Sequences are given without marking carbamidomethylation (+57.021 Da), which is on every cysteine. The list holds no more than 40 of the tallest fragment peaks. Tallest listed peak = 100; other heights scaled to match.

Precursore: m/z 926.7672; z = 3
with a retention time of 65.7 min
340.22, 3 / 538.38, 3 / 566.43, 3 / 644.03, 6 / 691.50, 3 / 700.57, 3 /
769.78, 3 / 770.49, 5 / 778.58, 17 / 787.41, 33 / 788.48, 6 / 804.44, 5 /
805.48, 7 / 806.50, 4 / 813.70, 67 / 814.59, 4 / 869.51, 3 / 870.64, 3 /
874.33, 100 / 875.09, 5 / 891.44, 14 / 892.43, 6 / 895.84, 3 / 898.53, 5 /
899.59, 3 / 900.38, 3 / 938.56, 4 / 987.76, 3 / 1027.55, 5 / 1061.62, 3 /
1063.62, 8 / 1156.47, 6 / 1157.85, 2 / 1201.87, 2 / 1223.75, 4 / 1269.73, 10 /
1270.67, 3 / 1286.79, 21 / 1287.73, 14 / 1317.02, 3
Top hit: (+27.99)-AYHEQLSVAEITNACFEPANQMVK (confidence 35%); something unlisted (confidence 65%)
Fragment assignments: 787.41 (y7), 1063.62 (y9), 1223.75 (y10), 1061.62 (y19++), 1027.55 (b9), 1156.47 (b10), 1269.73 (b11), 778.58 (b14++), 1201.87 (b21++), 1317.02 (b23++), 898.53 (y8-H2O), 938.56 (b8-H2O), 788.48 (y7 iso1), 1270.67 (b11 iso1)

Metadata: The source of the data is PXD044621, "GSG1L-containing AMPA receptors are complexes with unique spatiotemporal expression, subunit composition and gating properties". Sampled organism(s): Rattus norvegicus. The study characterises AMPA receptor complexes containing the auxiliary subunit GSG1L in rat brain. GSG1L-containing complexes were affinity purified from solubilized brain membranes of wild-type rats with three anti-GSG1L antibodies, with GSG1L knockout brain as negative control, and co-purified proteins were quantified by LC-MS/MS. Experimental condition: material: brain membranes; extract: affinity purified protein complexes, in-gel tryptic digest. Digestion was done with trypsin. Acquisition was done on LTQ Orbitrap Elite. Fragments were measured at unit resolution, so match them within 0.5 m/z.